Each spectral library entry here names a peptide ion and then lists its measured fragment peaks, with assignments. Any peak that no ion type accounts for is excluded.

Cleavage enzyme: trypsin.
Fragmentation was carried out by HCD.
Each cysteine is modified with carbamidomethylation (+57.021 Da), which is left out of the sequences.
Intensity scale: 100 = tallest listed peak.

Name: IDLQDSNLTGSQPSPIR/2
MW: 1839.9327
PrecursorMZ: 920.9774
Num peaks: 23
158.092 15 y_1-17
175.118 81 y_1
201.123 81 a_2
211.109 9 b_2-18
229.118 100 b_2
271.177 11 y_2-17
288.203 8 y_2
342.204 6 b_3
357.179 12 DLQ internal
368.229 49 y_3-17
385.256 26 y_3
472.289 10 y_4
552.317 21 y_5-17
569.343 46 y_5
784.430 9 y_7
841.453 43 y_8
942.502 44 y_9
1055.580 10 y_10
1056.591 11 y_10 13C
1169.626 11 y_11
1170.631 14 y_11 13C
1256.657 19 y_12
1371.678 23 y_13
Est. probability: 99%

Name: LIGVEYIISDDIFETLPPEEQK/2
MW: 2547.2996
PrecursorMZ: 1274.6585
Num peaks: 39
199.180 14 a_2
227.175 12 b_2
257.161 3 y_2-18
258.144 4 y_2-17
270.182 3 IGV internal
275.171 3 y_2
284.196 12 b_3
286.139 10 GVE internal
318.092 2 SDD internal
324.157 5 PPE internal
355.269 5 a_4
356.147 3 PEE internal
383.266 2 b_4
386.204 5 y_3-18
388.185 4 EYI-18 internal
390.239 3 YII internal
399.224 7 IGVE internal
406.198 6 EYI internal
431.175 6 ISDD internal
449.204 7 GVEY internal
453.197 12 PPEE internal
484.205 3 PEEQ internal
484.313 2 a_5
512.309 5 b_5
519.279 4 EYII internal
533.255 3 y_4
581.256 7 PPEEQ internal
612.302 2 y_5-18
630.307 15 y_5
647.380 4 a_6
657.361 2 b_6-18
675.372 11 b_6
709.351 12 y_6-18
710.344 7 y_6-17
727.361 100 y_6
788.458 3 b_7
840.442 4 y_7
941.496 3 y_8
1647.793 2 y_14
Est. probability: 99%